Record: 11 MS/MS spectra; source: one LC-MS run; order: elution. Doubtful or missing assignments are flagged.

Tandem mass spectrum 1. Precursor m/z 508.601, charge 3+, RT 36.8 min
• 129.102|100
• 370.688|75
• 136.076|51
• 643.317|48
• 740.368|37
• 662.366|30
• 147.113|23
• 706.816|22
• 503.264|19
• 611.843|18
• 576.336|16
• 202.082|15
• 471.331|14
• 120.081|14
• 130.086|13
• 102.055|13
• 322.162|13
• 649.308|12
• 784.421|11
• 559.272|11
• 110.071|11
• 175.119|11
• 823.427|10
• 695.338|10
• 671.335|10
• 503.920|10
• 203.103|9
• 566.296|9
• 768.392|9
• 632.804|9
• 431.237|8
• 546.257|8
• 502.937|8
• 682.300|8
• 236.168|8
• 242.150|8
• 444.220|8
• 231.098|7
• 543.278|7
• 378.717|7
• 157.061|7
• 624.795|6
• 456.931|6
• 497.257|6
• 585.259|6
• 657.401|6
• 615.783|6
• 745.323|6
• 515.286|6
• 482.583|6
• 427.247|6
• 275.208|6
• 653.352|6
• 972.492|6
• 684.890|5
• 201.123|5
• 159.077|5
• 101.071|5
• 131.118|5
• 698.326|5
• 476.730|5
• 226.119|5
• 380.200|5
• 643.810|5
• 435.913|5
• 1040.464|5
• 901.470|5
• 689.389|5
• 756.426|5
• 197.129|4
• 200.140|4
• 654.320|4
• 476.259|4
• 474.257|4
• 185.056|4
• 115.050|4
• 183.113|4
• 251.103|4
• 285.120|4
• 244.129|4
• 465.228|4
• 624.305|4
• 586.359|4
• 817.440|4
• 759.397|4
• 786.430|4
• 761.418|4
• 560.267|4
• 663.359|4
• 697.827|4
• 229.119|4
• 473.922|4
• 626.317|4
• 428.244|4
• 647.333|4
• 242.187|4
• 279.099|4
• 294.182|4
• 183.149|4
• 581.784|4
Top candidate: none found
Neutral mass: 1522.781 Da

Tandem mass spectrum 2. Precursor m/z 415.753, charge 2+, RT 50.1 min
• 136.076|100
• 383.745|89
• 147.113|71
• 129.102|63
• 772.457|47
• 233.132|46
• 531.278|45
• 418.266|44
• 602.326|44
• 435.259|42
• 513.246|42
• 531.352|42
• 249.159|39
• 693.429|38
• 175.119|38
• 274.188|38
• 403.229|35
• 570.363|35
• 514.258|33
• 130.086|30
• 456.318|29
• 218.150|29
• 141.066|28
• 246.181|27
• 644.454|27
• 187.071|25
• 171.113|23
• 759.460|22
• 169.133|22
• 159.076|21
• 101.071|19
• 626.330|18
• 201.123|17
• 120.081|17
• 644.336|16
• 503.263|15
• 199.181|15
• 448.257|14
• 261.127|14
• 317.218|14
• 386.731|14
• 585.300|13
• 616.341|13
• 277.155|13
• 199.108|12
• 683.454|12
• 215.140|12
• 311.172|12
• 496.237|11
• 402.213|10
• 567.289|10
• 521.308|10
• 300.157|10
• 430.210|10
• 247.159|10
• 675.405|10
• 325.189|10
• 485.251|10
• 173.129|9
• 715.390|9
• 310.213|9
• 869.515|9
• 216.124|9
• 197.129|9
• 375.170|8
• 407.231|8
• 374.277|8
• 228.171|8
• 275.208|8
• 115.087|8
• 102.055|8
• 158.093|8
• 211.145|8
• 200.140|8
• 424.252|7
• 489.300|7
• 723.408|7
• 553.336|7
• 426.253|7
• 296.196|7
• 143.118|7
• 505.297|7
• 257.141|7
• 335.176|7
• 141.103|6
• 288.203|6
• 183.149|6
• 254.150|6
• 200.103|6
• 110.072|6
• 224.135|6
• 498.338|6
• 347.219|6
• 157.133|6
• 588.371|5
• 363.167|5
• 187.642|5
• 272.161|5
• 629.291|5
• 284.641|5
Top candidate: ADIITVAK (very likely, 95%)
Matched intensity: 21%
Neutral mass: 829.491 Da
Peaks accounted for: {"y1-H2O": 129.10, "y1-NH3": 130.09, "y1": 147.11, "a2": 159.08, "b2": 187.07, "y2-H2O": 200.14, "y2-NH3": 201.12, "y2": 218.15, "a3": 272.16, "b3": 300.16, "y3": 317.22, "y4": 418.27, "y5": 531.35, "y7": 759.46}
Probable co-eluting peptide: YLTPPSVDVKK, charge 3, m/z 416.24; its peaks: y2 275.21, b2 277.16, y3 374.28, y4 489.30, y5 588.37, y6 675.41, y7 772.46, y8 869.52

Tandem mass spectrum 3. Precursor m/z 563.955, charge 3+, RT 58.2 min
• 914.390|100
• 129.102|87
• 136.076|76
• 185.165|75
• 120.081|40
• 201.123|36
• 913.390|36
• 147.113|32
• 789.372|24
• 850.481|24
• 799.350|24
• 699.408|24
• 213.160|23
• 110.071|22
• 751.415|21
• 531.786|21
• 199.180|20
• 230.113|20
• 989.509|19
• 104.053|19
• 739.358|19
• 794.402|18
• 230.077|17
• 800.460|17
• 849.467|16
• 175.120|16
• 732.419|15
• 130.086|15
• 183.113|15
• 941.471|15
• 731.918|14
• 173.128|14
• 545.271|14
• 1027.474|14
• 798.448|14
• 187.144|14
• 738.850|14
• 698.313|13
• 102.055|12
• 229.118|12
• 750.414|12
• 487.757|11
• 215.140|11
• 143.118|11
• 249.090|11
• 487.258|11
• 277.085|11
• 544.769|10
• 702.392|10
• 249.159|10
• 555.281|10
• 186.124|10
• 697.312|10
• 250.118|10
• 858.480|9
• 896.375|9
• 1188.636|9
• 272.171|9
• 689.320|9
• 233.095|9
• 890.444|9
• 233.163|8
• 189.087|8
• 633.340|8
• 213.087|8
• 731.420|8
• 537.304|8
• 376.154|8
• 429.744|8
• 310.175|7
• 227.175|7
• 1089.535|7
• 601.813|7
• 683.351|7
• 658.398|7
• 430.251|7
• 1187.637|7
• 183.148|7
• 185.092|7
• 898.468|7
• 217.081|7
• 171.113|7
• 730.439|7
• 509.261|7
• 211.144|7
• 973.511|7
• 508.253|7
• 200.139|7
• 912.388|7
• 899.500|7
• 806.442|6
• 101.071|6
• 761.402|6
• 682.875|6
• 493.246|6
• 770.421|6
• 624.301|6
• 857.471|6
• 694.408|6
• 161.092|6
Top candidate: LSEEEIVELDEEKK (likely, 80%)
Neutral mass: 1688.843 Da
Peaks accounted for: {"Imm-E": 102.06, "y1-H2O": 129.10, "y1-NH3": 130.09, "y1": 147.11, "a2": 173.13, "b2-H2O": 183.11, "b2": 201.12, "y6": 761.40, "y7": 890.44, "y8": 989.51}

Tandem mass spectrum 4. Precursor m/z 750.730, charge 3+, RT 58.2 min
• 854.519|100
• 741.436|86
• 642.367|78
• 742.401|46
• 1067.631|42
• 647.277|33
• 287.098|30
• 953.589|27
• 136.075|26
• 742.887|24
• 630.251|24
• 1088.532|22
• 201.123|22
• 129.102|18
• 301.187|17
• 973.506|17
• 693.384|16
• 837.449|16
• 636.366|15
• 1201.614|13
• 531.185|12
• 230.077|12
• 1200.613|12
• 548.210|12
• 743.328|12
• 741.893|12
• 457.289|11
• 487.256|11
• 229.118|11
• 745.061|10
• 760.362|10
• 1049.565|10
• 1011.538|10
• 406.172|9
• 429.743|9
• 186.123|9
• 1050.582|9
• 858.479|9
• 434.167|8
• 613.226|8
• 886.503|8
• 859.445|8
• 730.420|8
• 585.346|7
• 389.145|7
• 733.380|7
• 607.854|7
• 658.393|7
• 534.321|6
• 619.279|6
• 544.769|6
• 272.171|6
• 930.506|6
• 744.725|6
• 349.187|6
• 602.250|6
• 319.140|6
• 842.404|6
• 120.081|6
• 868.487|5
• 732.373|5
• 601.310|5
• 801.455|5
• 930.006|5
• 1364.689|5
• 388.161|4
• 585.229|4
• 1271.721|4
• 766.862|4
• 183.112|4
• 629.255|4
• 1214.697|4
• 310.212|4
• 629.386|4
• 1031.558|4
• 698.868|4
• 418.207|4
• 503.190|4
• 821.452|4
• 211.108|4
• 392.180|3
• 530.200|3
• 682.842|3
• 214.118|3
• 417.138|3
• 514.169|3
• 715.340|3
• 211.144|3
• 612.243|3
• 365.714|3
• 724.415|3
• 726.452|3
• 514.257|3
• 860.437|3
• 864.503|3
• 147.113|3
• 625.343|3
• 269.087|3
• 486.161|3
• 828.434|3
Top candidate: EVYGKPLVYLDNGATTQKPR with an M+1 precursor (toss-up, 50%) or IDYC[+57.0215]M[+15.9949]VTELVRPLLREAR (long shot, 10%)
Another sequence also explains some of the peaks.
Neutral mass: 2249.168 Da (M+1 peak)
Peaks accounted for for the leading candidate: {"Imm-Y": 136.08, "a2": 201.12, "b2-H2O": 211.11, "b2": 229.12, "y2": 272.17, "y6^2": 365.71, "b3": 392.18, "y8^2": 429.74, "y6": 730.42, "parent-NH3^3": 744.73, "parent-NH3^3 M+1": 745.06, "y7": 801.46, "y15-NH3^2": 828.43, "y8": 858.48, "b8-H2O": 868.49, "b8": 886.50, "b9-H2O": 1031.56, "b9": 1049.57}
Probable co-eluting peptide: DNGFNVIVGQRPGK, charge 2, m/z 750.90; its peaks: y1 147.11, b2 230.08, b3 287.10, y3 301.19, b4 434.17, y4 457.29, b5 548.21, y5 585.35, y6 642.37, b6 647.28, y7 741.44, b7 760.36, y8 854.52, y9 953.59, y10 1067.63, b11 1200.61, y11 1214.70, y12 1271.72

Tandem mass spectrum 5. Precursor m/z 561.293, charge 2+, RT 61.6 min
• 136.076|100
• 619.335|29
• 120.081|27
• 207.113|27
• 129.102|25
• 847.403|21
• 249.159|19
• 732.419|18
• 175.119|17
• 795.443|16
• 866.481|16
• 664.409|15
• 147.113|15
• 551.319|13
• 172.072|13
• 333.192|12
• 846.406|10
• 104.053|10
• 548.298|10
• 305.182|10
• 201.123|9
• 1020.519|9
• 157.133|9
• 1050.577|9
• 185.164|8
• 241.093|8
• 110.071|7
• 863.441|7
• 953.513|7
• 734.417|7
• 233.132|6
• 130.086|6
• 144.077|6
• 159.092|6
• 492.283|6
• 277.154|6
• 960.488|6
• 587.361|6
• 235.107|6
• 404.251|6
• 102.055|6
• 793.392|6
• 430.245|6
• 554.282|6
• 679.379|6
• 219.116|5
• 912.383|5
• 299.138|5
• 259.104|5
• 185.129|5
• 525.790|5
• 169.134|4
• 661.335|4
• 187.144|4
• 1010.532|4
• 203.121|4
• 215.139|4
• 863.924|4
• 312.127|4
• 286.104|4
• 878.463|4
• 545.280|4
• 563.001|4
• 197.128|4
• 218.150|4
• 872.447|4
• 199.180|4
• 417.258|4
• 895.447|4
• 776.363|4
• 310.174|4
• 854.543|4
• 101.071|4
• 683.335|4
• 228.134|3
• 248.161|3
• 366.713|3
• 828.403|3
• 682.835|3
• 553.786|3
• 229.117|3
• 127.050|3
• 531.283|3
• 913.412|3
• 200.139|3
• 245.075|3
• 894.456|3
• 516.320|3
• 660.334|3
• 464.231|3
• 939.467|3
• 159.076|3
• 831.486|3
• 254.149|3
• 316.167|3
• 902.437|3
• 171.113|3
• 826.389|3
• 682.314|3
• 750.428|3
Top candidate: no peptide assigned
Neutral mass: 1120.571 Da

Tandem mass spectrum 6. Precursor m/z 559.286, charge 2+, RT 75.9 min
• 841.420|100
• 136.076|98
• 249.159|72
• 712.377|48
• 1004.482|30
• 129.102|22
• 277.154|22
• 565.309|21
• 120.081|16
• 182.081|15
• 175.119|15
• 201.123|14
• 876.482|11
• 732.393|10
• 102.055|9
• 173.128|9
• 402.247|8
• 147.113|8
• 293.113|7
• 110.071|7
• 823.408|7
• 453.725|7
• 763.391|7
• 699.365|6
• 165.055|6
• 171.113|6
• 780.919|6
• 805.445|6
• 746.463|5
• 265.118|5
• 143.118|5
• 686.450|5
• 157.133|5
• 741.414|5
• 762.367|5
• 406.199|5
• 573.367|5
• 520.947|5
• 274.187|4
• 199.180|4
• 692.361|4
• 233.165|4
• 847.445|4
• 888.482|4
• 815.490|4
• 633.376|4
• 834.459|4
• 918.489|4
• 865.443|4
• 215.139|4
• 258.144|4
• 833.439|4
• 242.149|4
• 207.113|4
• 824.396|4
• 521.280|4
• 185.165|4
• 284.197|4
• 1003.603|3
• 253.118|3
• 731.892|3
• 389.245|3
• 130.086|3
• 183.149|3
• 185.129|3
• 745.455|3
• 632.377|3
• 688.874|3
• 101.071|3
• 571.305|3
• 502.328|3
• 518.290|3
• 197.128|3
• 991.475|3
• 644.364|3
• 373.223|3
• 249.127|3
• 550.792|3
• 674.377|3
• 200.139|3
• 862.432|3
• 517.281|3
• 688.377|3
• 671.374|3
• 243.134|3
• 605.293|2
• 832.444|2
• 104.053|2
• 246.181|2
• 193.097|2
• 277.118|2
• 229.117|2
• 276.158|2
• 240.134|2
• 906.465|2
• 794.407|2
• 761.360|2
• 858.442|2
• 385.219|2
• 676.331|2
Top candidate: LYEFYQVR (near certain, 98%)
Matched intensity: 57%
Neutral mass: 1116.557 Da
Peaks accounted for: {"Imm-Q": 101.07, "Imm-E": 102.06, "Imm-F": 120.08, "Imm-Y": 136.08, "y1": 175.12, "a2": 249.16, "internal YE-CO": 265.12, "y2": 274.19, "internal EF": 277.12, "b2": 277.15, "internal YE": 293.11, "y3-NH3": 385.22, "y3": 402.25, "b3": 406.20, "y4": 565.31, "y5": 712.38, "y6-H2O": 823.41, "y6-NH3": 824.40, "y6": 841.42, "y7": 1004.48}
Probable co-eluting peptide: KEIEAAGYELALLEK, charge 3, m/z 559.64; its peaks: y1 147.11, b2 258.14, b5 571.31, b7 699.37, y7 815.49, b8 862.43, b9 991.48

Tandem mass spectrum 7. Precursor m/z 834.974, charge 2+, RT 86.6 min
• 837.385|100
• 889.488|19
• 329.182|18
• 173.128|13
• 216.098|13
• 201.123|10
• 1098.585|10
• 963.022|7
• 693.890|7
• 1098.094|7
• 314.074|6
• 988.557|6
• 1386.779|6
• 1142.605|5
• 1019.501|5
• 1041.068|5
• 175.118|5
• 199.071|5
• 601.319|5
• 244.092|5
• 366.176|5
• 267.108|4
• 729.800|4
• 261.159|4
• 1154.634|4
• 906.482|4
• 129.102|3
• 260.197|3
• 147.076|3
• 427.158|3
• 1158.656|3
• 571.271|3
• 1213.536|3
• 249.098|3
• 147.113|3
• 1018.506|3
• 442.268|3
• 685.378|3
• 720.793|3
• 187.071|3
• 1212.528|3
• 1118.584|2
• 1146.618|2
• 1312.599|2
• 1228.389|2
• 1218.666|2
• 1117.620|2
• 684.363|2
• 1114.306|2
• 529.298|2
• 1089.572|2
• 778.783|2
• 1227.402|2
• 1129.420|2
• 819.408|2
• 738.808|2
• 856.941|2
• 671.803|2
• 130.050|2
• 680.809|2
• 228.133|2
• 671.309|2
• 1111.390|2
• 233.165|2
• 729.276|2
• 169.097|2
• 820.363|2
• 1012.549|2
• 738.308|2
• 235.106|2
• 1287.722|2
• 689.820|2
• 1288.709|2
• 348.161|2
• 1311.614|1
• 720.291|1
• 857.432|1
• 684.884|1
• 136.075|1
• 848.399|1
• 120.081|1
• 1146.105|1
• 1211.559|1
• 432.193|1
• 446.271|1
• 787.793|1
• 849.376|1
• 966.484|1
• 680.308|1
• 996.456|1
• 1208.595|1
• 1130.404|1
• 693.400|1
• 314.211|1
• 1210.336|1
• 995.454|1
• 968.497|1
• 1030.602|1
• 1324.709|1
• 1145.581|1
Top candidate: no reliable match
Neutral mass: 1667.933 Da

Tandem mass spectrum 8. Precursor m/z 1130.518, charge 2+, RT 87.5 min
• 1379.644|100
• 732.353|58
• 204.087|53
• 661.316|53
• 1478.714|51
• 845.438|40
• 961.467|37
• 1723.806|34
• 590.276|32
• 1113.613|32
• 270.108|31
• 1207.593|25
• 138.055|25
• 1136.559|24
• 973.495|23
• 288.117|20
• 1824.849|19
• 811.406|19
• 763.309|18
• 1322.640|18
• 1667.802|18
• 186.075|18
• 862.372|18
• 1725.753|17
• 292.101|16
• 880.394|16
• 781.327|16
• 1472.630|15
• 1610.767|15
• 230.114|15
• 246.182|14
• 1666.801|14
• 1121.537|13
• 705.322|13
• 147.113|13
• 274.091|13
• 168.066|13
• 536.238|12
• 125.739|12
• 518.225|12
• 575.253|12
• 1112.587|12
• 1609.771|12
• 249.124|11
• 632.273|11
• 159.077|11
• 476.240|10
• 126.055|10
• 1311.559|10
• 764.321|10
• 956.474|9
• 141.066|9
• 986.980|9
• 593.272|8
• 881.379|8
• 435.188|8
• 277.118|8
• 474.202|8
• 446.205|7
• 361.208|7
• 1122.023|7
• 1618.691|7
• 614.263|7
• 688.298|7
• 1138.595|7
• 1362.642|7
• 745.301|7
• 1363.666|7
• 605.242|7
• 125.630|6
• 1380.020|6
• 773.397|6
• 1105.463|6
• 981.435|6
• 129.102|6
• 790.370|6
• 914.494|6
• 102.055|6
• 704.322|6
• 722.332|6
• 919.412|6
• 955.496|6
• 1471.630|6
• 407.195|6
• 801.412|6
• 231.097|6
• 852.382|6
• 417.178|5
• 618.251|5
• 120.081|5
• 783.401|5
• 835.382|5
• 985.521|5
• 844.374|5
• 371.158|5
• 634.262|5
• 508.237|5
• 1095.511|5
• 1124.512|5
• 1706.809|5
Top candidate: unknown
Neutral mass: 2259.021 Da
Some peaks fit a peptide that may have been co-isolated: GTEFTGGMVGDAYQLAANDDVK, charge 2, m/z 1130.02; its peaks: y1 147.11, b2 159.08, y2 246.18, b3 288.12, y3 361.21, b4 435.19, b5 536.24, y5 590.28, y6 661.32, y7 732.35, y8 845.44, y9 973.50, y10 1136.56, y11 1207.59, y13 1379.64, y14 1478.71, y17 1723.81, y18 1824.85

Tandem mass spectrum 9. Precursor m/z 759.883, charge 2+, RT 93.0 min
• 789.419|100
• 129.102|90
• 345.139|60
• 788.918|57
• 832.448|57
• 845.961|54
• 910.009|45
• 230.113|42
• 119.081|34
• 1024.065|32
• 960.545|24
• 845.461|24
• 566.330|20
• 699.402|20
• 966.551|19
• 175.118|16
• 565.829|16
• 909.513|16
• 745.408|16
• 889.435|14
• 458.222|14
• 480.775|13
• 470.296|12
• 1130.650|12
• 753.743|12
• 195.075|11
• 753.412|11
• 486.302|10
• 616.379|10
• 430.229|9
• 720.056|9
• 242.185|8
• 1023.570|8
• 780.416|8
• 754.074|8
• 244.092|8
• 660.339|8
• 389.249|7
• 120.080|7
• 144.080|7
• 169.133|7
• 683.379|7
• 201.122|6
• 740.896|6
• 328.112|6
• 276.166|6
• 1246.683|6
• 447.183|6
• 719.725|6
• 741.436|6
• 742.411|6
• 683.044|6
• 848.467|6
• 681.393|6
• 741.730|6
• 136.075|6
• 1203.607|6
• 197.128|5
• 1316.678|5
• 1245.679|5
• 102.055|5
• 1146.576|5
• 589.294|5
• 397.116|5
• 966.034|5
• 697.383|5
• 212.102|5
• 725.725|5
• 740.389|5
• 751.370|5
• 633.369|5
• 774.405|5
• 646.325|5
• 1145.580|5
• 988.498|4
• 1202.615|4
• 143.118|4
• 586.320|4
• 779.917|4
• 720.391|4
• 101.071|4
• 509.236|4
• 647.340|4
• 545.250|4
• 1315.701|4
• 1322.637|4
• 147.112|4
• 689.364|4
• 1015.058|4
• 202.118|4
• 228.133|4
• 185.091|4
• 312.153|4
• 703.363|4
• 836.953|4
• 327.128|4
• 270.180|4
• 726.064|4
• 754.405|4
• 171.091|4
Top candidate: none found
Neutral mass: 1517.751 Da
Some peaks fit a peptide that may have been co-isolated: TQDIKLPSFDGLKSENIITR, charge 3, m/z 759.08; its peaks: y1 175.12, b2 230.11, y2 276.17, b3 345.14, y3 389.25, b4 458.22, b5 586.32, y5 616.38, b6 699.40, y7 832.45, y8 960.55, y10 1130.65, b10 1145.58, y11 1245.68

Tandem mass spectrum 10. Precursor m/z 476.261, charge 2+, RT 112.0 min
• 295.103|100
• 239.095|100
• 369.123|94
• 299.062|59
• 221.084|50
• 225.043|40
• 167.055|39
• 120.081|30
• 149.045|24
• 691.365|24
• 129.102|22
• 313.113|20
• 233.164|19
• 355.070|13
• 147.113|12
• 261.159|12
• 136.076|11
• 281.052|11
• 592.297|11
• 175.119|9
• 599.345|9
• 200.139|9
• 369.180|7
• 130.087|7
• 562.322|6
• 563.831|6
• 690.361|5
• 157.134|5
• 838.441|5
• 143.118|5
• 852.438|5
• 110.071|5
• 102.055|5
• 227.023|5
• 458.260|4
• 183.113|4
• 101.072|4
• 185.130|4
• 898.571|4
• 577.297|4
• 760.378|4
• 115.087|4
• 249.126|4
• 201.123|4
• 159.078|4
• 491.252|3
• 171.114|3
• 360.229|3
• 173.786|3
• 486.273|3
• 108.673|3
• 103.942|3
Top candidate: not identified
Neutral mass: 950.507 Da

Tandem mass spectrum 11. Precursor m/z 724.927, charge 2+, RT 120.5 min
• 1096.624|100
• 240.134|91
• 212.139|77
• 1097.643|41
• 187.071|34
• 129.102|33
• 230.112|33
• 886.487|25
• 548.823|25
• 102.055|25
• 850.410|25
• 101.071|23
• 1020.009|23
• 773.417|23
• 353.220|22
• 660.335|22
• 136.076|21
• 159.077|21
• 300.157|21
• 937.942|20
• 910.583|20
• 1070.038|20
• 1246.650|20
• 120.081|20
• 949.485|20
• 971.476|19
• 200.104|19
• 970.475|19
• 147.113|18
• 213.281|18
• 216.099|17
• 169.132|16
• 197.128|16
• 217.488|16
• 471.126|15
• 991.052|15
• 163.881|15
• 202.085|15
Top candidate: not identified
Neutral mass: 1447.839 Da

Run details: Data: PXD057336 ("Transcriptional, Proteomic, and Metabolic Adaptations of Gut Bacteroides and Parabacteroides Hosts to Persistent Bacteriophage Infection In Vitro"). Enzyme used for proteolysis: trypsin. Setup: Orbitrap Exploris 480, HCD.